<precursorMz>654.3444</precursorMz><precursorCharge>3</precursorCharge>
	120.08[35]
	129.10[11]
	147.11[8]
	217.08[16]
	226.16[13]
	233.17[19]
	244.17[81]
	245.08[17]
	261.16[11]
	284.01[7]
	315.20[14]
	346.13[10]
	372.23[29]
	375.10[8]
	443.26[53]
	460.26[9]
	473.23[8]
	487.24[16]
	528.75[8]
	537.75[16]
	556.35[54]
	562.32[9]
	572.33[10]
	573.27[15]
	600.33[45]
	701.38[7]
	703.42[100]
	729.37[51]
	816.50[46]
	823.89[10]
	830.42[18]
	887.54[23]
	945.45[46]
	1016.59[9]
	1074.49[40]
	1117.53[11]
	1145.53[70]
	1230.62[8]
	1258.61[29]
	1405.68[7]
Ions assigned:
* 147.11 = y1 +K
* 244.17 = y2 +P
* 315.20 = y3 +A
* 372.23 = y4 +G
* 443.26 = y5 +A
* 556.35 = y6 +L
* 703.42 = y7 +F
* 816.50 = y8 +L
* 887.54 = y9 +A
* 1016.59 = y10 +E
* 487.24 = b4
* 600.33 = b5 +L
* 729.37 = b6 +E
* 830.42 = b7 +T
* 945.45 = b8 +D
* 473.23 = b8++
* 1074.49 = b9 +E
* 537.75 = b9++
* 1145.53 = b10 +A
* 573.27 = b10++
* 1258.61 = b11 +L
* 1405.68 = b12 +F
* 129.10 = y1-H2O
* 226.16 = y2-H2O
* 528.75 = b9-H2O++
* 572.33 = a5
* 701.38 = a6
* 1117.53 = a10
* 1230.62 = a11
* 217.08 = int TD
* 233.17 = int LF-CO
* 245.08 = int DE
* 261.16 = int LF
* 346.13 = int ETD
* 120.08 = F immonium
Peptide call: RSWGLETDEALFLAGAPK
Probability: 99%
Alternative assignments: nothing close
Modified residues: none
Elemental formula: C89H137N23O27
Precursor mass error: +3.0 ppm
Matched intensity: 96%
From protein: Cytosolic 5'-nucleotidase 1A (NT5C1A, Q9BXI3)
Protein's organism: Homo sapiens
Neutral mass: 1960.011 Da
Order not shown by the fragments: R1-G4

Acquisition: This one is from Homo sapiens. Precursors were fragmented using HCD.